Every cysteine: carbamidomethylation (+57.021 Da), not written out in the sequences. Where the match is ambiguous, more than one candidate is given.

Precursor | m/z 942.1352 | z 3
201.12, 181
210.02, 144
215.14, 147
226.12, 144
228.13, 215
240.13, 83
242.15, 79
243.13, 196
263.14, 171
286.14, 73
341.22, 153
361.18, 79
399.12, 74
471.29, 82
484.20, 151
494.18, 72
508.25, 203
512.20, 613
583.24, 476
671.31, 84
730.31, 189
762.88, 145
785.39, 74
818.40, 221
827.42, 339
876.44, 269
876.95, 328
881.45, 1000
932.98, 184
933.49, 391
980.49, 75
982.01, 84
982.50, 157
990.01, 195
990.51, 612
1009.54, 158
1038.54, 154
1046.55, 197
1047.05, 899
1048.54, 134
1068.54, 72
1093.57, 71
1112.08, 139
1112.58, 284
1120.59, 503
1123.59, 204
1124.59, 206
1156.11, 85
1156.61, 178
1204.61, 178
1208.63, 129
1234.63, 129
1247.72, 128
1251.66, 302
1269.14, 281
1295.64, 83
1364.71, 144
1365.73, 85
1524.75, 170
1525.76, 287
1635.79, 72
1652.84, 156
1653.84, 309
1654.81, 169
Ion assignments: 341.22 -> internal LNL | 361.18 -> y_3 | 508.25 -> y_4 | 671.31 -> y_5 | 762.88 -> y_12²⁺ | 818.40 -> y_13-NH3²⁺ | 876.44 -> y_14²⁺ | 881.45 -> y_7 | 932.98 -> y_15²⁺ | 933.49 -> y_15²⁺ M+1 | 990.01 -> y_16²⁺ | 1009.54 -> y_8 | 1046.55 -> y_17²⁺ | 1068.54 -> b_18-H2O²⁺ | 1123.59 -> y_9 | 1124.59 -> y_9 M+1 | 1234.63 -> y_10-NH3 | 1251.66 -> y_10 | 1364.71 -> y_11 | 1524.75 -> y_12 | 1525.76 -> y_12 M+1 | 1635.79 -> y_13-NH3 | 1652.84 -> y_13 | 1653.84 -> y_13 M+1
Putative peptide: [Carbamyl]-DLENAFLNLVQCIQNKPLYFADR
How sure: 0.99
PTMs: carbamylation on the N-terminus; Elemental formula: C126H194N34O38S; Theoretical neutral mass: 2823.4014 Da; Neutral mass: 2823.384 Da; Residues whose order the peaks leave open: D1-F6, P17-L18, A21-R23

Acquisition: organism=Homo sapiens. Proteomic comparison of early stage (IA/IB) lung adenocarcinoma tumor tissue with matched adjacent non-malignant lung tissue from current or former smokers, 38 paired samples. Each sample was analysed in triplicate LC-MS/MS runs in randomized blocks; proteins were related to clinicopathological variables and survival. Sample conditions: material: lung tissue; clinical group: lung adenocarcinoma tumor; method: nanoLC-MS/MS, Q Exactive Plus, data-dependent, label-free. Frag. method: HCD.